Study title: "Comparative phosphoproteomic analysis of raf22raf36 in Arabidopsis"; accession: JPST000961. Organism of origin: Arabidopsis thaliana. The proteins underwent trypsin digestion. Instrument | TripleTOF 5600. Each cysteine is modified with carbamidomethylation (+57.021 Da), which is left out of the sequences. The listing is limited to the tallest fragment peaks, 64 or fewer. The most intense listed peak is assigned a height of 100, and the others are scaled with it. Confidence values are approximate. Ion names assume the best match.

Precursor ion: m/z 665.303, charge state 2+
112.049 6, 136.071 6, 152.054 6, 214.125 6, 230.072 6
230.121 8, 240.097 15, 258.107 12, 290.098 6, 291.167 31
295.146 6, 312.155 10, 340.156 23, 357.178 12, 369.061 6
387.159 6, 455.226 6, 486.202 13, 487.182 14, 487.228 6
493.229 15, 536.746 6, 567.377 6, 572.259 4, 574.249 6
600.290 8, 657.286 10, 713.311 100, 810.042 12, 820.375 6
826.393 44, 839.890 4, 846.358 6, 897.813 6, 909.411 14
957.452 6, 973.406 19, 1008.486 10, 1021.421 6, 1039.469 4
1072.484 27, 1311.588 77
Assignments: 240.10 b2-H2O, 258.11 b2, 290.10 internal SDS, 291.17 y3, 340.16 b3-NH3, 357.18 b3, 486.20 b4-H2O, 487.18 b4-NH3, 487.23 y9++, 493.23 y5, 536.75 y10++, 657.29 b6-NH3, 713.31 y7, 826.39 y8, 1021.42 b9-H2O, 1072.48 y10
Suggested sequence: QEVM[Oxidation]IGYSDSGK, 99%
Modifications: oxidation on M4; Elemental formula: C55H88N14O22S; Monoisotopic mass: 1328.5918 Da; Matched intensity: 57%; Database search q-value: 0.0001; Observed mass: 1328.591 Da